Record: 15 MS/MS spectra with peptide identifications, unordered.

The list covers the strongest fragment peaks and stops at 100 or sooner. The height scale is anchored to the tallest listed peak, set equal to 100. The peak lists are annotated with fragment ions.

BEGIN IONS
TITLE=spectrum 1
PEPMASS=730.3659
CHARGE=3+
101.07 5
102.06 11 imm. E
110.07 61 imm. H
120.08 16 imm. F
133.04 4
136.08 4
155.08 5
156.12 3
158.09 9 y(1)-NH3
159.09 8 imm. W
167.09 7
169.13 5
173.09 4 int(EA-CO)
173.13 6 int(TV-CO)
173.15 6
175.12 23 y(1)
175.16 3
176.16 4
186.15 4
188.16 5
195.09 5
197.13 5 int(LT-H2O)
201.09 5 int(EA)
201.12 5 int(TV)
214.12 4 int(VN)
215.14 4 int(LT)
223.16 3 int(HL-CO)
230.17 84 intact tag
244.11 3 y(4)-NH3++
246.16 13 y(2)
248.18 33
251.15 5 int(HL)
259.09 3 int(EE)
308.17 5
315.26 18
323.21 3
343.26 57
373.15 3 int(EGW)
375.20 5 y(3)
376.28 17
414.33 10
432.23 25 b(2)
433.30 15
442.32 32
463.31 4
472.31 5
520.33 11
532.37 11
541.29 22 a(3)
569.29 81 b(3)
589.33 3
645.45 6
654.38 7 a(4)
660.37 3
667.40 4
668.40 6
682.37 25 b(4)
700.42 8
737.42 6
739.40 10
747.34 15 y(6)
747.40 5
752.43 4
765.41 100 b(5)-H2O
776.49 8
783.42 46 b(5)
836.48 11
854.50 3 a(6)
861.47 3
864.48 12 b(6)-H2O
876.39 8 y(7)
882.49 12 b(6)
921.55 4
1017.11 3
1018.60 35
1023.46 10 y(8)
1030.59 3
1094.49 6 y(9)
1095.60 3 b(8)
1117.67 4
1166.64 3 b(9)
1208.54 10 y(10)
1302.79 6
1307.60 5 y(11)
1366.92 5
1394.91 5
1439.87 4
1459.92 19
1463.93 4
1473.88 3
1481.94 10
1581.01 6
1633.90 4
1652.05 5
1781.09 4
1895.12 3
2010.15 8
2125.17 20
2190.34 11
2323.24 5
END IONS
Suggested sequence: (tmt)-SDHLTVVNAFEGWEEAR
Chance of being right: 0.99
PTMs: a TMT 6/10/11-plex tag on the N-terminus | Protein: ATP-dependent DNA/RNA helicase DHX36 (DHX36, Q9H2U1)

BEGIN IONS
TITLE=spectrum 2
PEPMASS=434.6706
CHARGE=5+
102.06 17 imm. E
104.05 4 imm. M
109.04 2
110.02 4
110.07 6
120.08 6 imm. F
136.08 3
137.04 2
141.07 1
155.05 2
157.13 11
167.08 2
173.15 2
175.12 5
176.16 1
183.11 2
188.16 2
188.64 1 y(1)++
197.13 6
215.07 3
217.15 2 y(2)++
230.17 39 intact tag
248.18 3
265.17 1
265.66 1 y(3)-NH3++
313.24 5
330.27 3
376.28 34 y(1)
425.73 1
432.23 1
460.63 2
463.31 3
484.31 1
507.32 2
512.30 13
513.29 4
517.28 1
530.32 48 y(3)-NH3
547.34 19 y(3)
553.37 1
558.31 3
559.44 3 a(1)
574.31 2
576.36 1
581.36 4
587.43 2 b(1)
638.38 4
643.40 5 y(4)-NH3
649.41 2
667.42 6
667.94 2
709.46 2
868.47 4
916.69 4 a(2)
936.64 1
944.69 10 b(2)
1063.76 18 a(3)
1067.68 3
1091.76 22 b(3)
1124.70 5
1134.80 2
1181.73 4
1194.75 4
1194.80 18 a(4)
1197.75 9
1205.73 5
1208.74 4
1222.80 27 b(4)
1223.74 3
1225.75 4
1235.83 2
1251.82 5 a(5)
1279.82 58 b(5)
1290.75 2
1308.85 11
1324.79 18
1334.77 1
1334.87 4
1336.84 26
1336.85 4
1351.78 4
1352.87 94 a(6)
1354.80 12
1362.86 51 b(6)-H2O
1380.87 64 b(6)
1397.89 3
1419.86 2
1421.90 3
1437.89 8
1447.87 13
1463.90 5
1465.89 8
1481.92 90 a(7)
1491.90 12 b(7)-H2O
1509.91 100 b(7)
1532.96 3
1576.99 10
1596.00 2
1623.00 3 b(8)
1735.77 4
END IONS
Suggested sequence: (tmt)-K(tmt)K(tmt)FMGTELNGK(tmt)
Chance of being right: 0.99
PTMs: a TMT 6/10/11-plex tag on the N-terminus, a TMT 6/10/11-plex tag on K1, a TMT 6/10/11-plex tag on K2 and a TMT 6/10/11-plex tag on K11 | Protein: D-3-phosphoglycerate dehydrogenase (PHGDH, O43175)

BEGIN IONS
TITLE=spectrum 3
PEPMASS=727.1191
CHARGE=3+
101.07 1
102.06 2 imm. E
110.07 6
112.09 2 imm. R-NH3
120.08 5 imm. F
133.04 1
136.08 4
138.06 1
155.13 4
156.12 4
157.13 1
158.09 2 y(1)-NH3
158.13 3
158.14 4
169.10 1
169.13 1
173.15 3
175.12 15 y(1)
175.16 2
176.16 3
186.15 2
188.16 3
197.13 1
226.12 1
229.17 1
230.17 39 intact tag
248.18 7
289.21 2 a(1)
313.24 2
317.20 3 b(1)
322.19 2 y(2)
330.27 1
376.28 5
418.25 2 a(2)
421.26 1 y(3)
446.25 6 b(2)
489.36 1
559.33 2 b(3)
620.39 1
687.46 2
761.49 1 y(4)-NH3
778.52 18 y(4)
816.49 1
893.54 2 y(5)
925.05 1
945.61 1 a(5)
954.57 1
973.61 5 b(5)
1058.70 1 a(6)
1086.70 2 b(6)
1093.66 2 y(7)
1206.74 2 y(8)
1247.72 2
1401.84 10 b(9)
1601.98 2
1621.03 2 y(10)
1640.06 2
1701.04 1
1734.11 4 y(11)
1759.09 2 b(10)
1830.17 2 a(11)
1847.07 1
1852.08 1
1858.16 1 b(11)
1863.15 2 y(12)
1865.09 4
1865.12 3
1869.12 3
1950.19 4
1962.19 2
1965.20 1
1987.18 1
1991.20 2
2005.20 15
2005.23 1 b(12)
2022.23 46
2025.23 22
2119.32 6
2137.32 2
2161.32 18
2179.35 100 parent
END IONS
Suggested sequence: (tmt)-SELGK(tmt)LSLDK(tmt)VFR
Chance of being right: 0.99
PTMs: a TMT 6/10/11-plex tag on the N-terminus, a TMT 6/10/11-plex tag on K5 and a TMT 6/10/11-plex tag on K10 | Protein: Stomatin-like protein 2, mitochondrial (STOML2, Q9UJZ1)

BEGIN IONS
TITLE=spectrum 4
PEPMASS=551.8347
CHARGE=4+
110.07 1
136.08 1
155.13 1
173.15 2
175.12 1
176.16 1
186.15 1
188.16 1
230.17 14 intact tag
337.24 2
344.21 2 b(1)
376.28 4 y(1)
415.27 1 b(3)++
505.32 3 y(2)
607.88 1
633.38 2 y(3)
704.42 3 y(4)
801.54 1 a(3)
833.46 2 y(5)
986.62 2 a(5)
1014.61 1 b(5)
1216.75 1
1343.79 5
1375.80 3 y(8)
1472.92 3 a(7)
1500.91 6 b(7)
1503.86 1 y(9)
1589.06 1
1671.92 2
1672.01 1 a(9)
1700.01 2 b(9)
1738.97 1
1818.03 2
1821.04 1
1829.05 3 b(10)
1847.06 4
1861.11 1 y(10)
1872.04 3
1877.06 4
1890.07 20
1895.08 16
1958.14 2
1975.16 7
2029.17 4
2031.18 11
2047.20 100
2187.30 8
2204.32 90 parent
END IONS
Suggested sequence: (tmt)-NK(tmt)QGQK(tmt)EAQEK(tmt)
Chance of being right: 0.90
PTMs: a TMT 6/10/11-plex tag on the N-terminus, a TMT 6/10/11-plex tag on K2, a TMT 6/10/11-plex tag on K6 and a TMT 6/10/11-plex tag on K11 | Protein: ATP-dependent RNA helicase DHX29 (DHX29, Q7Z478)

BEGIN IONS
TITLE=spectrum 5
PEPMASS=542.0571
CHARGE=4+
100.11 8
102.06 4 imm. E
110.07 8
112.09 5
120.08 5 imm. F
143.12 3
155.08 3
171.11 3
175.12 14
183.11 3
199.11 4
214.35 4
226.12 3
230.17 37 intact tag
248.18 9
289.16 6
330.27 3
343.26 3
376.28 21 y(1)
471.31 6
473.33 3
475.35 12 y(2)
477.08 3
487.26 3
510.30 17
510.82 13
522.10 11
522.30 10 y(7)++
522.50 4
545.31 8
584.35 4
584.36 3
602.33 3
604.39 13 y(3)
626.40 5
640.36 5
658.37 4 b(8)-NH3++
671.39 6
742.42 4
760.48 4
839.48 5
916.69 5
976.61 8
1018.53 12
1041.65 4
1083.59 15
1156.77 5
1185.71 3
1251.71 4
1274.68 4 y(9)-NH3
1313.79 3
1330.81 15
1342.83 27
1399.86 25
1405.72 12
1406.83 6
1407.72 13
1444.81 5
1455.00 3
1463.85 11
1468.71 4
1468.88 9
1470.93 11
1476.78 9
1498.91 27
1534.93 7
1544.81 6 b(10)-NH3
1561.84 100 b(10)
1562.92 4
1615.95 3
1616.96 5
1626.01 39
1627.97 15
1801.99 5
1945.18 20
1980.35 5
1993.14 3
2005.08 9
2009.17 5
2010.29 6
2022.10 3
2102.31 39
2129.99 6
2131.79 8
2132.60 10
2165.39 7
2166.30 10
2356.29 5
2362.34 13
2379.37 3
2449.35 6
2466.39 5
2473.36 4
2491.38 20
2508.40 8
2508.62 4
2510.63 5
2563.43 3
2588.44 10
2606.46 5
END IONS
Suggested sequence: (tmt)-K(tmt)DDGTFPLDNEVK(tmt)
Chance of being right: 0.90
PTMs: a TMT 6/10/11-plex tag on the N-terminus, a TMT 6/10/11-plex tag on K1 and a TMT 6/10/11-plex tag on K13 | Protein: DEP domain-containing mTOR-interacting protein (DEPTOR, Q8TB45)

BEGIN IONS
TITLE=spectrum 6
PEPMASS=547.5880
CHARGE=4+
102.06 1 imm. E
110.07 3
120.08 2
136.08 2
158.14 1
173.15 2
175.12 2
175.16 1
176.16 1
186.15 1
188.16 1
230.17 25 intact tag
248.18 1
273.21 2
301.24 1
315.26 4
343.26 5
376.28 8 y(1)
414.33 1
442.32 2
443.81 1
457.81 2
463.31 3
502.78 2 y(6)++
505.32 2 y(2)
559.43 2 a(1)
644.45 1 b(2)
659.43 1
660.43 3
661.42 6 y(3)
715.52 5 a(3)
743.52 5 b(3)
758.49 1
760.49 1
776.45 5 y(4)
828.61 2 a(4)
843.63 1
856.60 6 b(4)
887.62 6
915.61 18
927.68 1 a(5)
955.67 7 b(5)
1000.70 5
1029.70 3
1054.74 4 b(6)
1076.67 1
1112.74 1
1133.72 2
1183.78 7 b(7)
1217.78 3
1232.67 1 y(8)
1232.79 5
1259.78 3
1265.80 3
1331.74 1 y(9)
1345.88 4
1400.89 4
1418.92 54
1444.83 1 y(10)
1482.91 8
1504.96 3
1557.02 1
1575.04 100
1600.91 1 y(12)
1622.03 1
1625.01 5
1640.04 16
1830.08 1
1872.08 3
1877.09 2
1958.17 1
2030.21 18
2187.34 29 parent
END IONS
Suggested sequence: (tmt)-K(tmt)GVIVVEVEDREK(tmt)
Chance of being right: 0.99
PTMs: a TMT 6/10/11-plex tag on the N-terminus, a TMT 6/10/11-plex tag on K1 and a TMT 6/10/11-plex tag on K13 | Protein: Translational activator of cytochrome c oxidase 1 (TACO1, Q9BSH4)

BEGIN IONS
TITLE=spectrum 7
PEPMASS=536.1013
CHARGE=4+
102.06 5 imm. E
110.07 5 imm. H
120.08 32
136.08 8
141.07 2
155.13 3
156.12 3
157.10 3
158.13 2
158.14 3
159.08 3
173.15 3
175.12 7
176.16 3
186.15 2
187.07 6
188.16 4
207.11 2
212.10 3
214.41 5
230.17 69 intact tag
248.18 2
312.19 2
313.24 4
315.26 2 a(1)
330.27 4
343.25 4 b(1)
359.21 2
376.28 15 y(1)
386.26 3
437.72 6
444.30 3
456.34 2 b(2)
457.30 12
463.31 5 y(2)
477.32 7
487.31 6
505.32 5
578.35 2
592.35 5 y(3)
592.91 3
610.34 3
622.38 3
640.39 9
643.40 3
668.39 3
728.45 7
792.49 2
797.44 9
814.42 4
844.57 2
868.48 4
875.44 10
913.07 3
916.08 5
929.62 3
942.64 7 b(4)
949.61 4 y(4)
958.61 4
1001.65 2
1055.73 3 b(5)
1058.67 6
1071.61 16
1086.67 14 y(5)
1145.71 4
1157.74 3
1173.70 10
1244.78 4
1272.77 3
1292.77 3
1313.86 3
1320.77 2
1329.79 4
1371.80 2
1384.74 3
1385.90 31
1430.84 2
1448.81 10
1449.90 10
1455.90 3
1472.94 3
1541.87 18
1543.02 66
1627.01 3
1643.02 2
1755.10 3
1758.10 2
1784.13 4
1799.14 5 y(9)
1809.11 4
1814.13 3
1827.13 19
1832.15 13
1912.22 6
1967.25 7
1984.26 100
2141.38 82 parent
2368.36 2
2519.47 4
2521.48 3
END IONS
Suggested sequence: (tmt)-LLK(tmt)ELHK(tmt)ESK(tmt)
Chance of being right: 0.90
PTMs: a TMT 6/10/11-plex tag on the N-terminus, a TMT 6/10/11-plex tag on K3, a TMT 6/10/11-plex tag on K7 and a TMT 6/10/11-plex tag on K10 | Protein: DNA-dependent protein kinase catalytic subunit (PRKDC, P78527)

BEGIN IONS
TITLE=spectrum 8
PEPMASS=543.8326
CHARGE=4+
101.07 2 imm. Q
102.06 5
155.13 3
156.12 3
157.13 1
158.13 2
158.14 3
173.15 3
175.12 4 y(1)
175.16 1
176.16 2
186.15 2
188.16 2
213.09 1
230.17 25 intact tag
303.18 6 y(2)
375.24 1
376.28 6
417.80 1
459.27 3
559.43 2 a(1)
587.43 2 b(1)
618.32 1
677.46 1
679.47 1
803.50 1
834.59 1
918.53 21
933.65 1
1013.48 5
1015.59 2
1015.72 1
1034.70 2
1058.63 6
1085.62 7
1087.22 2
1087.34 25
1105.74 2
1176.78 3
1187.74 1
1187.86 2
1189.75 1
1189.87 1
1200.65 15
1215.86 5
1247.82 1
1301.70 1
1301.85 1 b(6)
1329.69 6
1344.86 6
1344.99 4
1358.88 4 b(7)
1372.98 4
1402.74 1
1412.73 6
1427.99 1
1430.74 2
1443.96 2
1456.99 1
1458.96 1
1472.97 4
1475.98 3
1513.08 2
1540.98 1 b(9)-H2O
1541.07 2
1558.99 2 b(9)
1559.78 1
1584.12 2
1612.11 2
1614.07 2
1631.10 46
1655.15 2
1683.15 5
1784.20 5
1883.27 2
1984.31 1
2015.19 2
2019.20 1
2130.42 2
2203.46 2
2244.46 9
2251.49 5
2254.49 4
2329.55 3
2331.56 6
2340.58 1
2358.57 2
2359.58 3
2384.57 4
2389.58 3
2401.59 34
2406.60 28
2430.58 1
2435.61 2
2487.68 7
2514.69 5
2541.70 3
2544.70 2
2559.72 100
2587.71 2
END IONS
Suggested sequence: (tmt)-K(tmt)GK(tmt)TAQGLSPVDQR
Chance of being right: 0.90
PTMs: a TMT 6/10/11-plex tag on the N-terminus, a TMT 6/10/11-plex tag on K1 and a TMT 6/10/11-plex tag on K3 | Protein: E3 ubiquitin-protein ligase TRIM33 (TRIM33, Q9UPN9)

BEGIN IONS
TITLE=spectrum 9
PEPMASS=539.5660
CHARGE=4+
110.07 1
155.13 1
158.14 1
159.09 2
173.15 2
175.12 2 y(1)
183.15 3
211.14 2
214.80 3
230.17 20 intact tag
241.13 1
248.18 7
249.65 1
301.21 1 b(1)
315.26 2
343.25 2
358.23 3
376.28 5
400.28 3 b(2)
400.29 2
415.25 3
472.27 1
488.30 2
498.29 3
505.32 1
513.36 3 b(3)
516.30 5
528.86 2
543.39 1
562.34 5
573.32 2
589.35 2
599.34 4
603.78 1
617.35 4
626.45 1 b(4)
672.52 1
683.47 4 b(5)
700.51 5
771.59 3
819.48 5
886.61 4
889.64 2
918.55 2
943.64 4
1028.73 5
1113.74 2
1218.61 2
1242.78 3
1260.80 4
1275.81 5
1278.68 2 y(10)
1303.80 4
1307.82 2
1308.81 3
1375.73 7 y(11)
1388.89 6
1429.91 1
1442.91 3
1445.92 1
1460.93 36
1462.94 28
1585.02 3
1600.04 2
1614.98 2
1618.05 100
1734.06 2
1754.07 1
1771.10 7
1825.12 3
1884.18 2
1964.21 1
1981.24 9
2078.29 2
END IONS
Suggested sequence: (tmt)-AVILGPPGSGK(tmt)GTVC(cam)QR
Chance of being right: 0.90
PTMs: a TMT 6/10/11-plex tag on the N-terminus, a TMT 6/10/11-plex tag on K11 and carbamidomethylation on C15 | Protein: Adenylate kinase 4, mitochondrial (AK4, P27144)

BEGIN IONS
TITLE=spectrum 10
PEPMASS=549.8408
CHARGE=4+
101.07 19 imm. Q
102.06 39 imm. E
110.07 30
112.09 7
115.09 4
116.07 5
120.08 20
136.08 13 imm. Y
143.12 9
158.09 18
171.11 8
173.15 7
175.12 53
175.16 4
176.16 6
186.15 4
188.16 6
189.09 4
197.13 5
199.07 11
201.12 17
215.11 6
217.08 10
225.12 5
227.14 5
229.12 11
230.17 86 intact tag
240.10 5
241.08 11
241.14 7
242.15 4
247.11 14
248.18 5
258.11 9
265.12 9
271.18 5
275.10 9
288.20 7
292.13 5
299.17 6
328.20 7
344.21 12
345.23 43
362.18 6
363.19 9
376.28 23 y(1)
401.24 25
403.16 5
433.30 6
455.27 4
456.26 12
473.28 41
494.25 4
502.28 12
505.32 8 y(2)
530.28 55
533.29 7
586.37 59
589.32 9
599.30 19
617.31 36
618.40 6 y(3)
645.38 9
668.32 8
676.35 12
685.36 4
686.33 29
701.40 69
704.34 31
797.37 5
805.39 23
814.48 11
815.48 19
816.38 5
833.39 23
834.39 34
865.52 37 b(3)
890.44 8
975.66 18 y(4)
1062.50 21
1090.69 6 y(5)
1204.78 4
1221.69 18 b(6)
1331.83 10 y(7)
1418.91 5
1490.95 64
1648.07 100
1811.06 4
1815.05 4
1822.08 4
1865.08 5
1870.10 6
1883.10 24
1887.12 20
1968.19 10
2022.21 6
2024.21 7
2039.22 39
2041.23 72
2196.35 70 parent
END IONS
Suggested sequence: (tmt)-YK(tmt)DIQDK(tmt)LEK(tmt)
Chance of being right: 0.90
PTMs: a TMT 6/10/11-plex tag on the N-terminus, a TMT 6/10/11-plex tag on K2, a TMT 6/10/11-plex tag on K7 and a TMT 6/10/11-plex tag on K10 | Protein: Structural maintenance of chromosomes protein 6 (SMC6, Q96SB8)

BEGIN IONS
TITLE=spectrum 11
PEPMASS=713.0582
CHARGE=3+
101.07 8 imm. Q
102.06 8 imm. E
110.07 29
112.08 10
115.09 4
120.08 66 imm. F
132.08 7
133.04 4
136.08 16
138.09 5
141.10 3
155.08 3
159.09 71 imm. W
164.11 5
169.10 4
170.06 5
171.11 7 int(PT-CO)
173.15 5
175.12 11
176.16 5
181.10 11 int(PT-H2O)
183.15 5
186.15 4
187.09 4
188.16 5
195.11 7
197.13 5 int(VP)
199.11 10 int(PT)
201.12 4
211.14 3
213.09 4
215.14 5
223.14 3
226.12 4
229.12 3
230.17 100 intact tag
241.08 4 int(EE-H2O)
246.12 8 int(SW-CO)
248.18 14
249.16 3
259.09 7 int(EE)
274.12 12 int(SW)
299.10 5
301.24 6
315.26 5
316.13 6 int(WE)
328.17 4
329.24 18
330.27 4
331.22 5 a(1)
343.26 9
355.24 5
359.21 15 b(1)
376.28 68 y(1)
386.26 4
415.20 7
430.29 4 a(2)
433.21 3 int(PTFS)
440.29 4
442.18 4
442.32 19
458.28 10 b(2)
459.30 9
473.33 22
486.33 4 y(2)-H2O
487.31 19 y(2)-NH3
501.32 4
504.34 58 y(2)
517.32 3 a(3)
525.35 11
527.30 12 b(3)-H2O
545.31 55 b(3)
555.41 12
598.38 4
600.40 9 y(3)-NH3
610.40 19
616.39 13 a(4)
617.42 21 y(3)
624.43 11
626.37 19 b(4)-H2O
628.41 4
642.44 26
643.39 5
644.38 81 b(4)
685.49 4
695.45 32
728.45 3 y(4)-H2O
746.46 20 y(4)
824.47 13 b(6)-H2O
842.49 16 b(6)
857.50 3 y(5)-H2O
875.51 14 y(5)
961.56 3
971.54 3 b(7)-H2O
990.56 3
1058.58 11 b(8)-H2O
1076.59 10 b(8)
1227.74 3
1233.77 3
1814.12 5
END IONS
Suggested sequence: (tmt)-EVSVPTFSWEEIQK(tmt)
Chance of being right: 0.99
PTMs: a TMT 6/10/11-plex tag on the N-terminus and a TMT 6/10/11-plex tag on K14 | Protein: Acyl-CoA 6-desaturase (FADS2, O95864)

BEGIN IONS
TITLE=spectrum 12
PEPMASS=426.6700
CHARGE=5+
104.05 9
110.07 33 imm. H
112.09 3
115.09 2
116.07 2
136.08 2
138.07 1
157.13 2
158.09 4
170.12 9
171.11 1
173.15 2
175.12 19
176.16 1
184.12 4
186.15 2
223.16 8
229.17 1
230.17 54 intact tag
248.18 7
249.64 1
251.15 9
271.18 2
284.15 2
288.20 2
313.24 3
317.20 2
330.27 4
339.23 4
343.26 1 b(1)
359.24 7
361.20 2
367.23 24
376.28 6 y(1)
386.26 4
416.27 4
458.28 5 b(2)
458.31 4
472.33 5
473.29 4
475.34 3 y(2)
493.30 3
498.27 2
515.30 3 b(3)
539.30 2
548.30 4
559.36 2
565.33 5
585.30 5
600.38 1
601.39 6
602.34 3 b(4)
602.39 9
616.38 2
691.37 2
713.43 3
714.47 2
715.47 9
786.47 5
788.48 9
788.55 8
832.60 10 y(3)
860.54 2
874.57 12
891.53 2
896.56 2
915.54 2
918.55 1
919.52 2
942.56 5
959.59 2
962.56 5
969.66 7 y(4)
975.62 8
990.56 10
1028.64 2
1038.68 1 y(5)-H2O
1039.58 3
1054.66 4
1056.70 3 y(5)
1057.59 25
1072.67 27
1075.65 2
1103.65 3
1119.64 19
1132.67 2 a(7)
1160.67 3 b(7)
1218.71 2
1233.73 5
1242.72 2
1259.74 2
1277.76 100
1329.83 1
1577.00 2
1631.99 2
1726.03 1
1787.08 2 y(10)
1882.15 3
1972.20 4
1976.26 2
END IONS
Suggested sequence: (tmt)-LDGSNK(tmt)SHK(tmt)VK(tmt)
Chance of being right: 0.90
PTMs: a TMT 6/10/11-plex tag on the N-terminus, a TMT 6/10/11-plex tag on K6, a TMT 6/10/11-plex tag on K9 and a TMT 6/10/11-plex tag on K11 | Protein: Peptide-N(4)-(N-acetyl-beta-glucosaminyl)asparagine amidase (NGLY1, Q96IV0)

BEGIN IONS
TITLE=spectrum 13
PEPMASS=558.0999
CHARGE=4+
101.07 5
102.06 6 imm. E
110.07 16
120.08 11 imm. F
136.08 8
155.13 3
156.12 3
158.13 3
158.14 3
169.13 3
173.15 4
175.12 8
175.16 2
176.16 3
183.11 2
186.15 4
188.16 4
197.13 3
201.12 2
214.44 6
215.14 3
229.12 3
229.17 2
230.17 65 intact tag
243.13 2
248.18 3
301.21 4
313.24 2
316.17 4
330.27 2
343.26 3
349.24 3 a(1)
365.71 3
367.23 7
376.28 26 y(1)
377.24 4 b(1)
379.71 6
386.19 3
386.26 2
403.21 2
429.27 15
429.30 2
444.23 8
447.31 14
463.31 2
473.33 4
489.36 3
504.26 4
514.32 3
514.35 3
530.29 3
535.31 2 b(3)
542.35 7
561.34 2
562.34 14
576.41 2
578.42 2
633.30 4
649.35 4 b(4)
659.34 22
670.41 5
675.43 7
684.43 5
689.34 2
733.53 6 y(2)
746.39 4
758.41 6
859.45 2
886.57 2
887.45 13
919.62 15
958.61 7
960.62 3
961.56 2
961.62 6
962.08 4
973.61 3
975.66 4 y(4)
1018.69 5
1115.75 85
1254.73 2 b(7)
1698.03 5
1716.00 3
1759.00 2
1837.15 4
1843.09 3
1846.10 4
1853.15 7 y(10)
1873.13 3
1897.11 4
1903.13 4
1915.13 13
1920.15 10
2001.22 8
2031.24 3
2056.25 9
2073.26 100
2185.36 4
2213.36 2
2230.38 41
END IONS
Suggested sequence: (tmt)-FGTNFTK(tmt)LEK(tmt)K(tmt)
Chance of being right: 0.90
PTMs: a TMT 6/10/11-plex tag on the N-terminus, a TMT 6/10/11-plex tag on K7, a TMT 6/10/11-plex tag on K10 and a TMT 6/10/11-plex tag on K11 | Protein: Thioredoxin domain-containing protein 9 (TXNDC9, O14530)

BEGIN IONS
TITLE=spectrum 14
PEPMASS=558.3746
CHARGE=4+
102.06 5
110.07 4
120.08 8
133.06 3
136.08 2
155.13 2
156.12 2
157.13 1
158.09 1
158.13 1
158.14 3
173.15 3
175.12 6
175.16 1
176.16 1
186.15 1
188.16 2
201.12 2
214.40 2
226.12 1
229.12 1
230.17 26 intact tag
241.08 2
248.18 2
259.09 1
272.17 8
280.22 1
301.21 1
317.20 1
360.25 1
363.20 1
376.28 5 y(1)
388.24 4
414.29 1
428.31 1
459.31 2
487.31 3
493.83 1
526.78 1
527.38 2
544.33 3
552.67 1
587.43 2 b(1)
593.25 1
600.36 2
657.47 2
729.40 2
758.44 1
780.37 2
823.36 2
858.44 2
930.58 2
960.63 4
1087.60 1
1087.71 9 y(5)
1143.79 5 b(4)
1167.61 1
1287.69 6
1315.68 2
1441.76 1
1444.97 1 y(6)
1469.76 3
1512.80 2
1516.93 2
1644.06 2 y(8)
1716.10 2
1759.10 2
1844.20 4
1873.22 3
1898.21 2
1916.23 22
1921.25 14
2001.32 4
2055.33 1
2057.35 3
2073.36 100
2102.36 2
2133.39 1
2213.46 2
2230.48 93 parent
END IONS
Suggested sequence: (tmt)-K(tmt)AQK(tmt)PWAK(tmt)K(tmt)
Chance of being right: 0.90
PTMs: a TMT 6/10/11-plex tag on the N-terminus, a TMT 6/10/11-plex tag on K1, a TMT 6/10/11-plex tag on K4, a TMT 6/10/11-plex tag on K8 and a TMT 6/10/11-plex tag on K9

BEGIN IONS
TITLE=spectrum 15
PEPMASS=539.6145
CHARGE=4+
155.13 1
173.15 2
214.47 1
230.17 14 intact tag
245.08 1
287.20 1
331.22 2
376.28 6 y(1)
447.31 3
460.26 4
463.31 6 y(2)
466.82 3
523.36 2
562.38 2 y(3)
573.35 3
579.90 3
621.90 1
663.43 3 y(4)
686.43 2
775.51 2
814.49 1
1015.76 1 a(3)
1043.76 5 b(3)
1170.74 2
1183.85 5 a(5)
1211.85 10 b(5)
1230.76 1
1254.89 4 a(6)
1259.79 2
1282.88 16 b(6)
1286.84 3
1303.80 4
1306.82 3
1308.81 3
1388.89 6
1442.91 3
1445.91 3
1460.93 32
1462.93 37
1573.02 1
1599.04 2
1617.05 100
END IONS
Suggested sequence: (tmt)-K(tmt)K(tmt)VPAAPITVSK(tmt)
Chance of being right: 0.99
PTMs: a TMT 6/10/11-plex tag on the N-terminus, a TMT 6/10/11-plex tag on K1, a TMT 6/10/11-plex tag on K2 and a TMT 6/10/11-plex tag on K12 | Protein: Zinc finger protein 512B (ZNF512B, Q96KM6)

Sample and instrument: Material from Homo sapiens was analysed. Proteolysis was carried out with trypsin. Measurements were performed with Q Exactive HF-X as the instrument. Where isotope peaks gave a fragment's charge, it was converted to its singly charged m/z.